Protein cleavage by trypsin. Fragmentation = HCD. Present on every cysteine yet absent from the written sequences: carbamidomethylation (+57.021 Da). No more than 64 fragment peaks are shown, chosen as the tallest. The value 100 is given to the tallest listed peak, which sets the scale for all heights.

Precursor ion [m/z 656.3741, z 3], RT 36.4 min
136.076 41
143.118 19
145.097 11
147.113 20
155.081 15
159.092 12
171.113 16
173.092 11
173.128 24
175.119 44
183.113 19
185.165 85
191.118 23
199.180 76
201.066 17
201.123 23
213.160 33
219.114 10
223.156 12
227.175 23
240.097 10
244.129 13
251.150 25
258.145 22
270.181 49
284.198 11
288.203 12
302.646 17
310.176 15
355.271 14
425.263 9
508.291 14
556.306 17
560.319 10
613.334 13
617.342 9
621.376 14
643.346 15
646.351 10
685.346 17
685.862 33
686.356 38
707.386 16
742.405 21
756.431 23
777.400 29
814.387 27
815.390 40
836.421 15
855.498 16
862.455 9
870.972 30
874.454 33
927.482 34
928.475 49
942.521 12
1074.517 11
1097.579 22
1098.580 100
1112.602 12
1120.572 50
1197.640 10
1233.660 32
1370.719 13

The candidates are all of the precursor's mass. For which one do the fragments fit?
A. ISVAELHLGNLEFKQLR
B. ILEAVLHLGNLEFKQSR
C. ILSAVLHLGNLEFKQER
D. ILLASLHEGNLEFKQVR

Pick C, ILSAVLHLGNLEFKQER. Matched fragment ions of the b and y series: 3 for A, 3 for B, 11 for C and 3 for D.

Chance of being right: 0.99
Fragment annotation:
- y1, 175.119
- y4, 560.319
- y5, 707.386
- y6, 836.421
- y9, 1120.572
- y10, 1233.660
- y11, 1370.719
- y11^2+, 685.862
- y12^2+, 742.405
- y15^2+, 870.972
- b2, 227.175
- y15-NH3^2+, 862.455
- a2, 199.180
- internal-SAV, 258.145
- internal-AVL, 284.198
Further peaks fit a co-eluting peptide: IVGLLEEMHLR, charge 2, m/z 655.37; its peaks: b2 213.160, b3 270.181, y2 288.203, y3 425.263, y4 556.306, y5 685.346, y6 814.387, y9 1097.579